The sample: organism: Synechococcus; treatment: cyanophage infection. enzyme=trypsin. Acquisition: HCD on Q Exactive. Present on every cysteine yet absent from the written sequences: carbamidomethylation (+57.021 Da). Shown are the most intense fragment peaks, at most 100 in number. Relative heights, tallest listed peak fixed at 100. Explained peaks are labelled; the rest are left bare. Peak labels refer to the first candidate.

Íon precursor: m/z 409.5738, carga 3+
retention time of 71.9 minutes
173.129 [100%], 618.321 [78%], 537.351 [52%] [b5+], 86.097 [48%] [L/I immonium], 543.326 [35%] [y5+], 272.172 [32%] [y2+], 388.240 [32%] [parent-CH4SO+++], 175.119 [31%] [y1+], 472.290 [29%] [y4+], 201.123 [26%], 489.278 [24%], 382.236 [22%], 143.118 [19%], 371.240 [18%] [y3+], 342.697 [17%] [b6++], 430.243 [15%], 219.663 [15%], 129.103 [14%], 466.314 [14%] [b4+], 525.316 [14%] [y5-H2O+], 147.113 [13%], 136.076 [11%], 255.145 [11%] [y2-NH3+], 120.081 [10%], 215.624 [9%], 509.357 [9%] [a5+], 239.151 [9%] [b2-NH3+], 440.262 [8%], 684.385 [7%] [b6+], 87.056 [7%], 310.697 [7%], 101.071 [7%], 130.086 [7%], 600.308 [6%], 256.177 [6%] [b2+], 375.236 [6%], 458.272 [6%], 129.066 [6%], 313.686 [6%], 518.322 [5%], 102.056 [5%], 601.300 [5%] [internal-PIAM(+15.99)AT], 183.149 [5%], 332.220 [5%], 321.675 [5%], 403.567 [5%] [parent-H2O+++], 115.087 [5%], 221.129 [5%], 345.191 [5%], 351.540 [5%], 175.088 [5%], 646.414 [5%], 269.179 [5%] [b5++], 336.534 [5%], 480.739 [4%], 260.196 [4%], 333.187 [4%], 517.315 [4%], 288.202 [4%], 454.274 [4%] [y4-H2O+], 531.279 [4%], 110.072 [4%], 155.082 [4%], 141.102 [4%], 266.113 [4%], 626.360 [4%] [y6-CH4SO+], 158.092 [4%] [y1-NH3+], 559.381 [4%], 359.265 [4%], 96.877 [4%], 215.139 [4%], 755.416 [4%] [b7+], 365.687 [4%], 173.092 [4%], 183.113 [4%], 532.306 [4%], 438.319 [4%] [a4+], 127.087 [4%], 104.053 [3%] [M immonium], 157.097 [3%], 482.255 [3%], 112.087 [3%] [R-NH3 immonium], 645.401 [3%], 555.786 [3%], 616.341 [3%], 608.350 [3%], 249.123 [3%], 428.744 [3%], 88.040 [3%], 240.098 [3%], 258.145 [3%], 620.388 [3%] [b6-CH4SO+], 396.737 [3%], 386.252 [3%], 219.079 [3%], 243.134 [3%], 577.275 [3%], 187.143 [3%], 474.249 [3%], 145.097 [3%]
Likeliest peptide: VRPIAM(+15.99)ATVPR
P(correct): 99%
Other candidates: n/a
Modified residues: oxidation on M6
Molecular formula: C53H95N17O14S
Calculated monoisotopic mass: 1225.6965 Da
Precursor error: +2.5 ppm
Backbone bonds with an ion: 8 of 10
Precursor neutral mass: 1225.700 Da
Order not shown by the fragments: V1-R2, P3-I4